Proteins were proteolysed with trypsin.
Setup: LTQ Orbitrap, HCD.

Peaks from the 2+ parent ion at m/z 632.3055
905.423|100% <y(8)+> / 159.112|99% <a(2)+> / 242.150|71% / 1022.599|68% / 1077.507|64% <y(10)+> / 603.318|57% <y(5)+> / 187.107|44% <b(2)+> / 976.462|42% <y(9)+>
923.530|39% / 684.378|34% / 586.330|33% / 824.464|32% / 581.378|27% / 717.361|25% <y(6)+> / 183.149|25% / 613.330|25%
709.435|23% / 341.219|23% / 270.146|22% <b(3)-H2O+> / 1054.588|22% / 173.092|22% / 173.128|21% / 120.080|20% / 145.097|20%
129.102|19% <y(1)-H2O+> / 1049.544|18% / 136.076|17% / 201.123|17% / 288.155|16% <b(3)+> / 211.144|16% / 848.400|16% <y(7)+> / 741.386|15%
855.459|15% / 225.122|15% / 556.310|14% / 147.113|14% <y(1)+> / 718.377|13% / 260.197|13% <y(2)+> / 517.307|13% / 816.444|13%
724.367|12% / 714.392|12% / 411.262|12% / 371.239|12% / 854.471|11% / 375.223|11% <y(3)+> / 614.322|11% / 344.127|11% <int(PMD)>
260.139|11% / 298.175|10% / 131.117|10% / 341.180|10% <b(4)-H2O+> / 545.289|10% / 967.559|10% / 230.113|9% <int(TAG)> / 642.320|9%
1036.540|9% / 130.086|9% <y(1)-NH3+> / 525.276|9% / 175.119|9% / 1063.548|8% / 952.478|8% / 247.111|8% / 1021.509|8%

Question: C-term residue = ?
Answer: Residue: lysine (K).

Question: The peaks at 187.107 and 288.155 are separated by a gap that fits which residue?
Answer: The observed gap, 101.048, agrees with the residue mass of threonine (T), 101.048.

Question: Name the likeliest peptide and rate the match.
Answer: SVTAGMNPMDLK (very high, 99%)
Probable second peptide in the scan: LQVVDQPLPVR [z=2] - 175.119 [y(1)+], 242.150 [b(2)+], 341.219 [b(3)+], 371.239 [y(3)+], 581.378 [y(5)+], 709.435 [y(6)+], 824.464 [y(7)+], 923.530 [y(8)+], 1022.599 [y(9)+]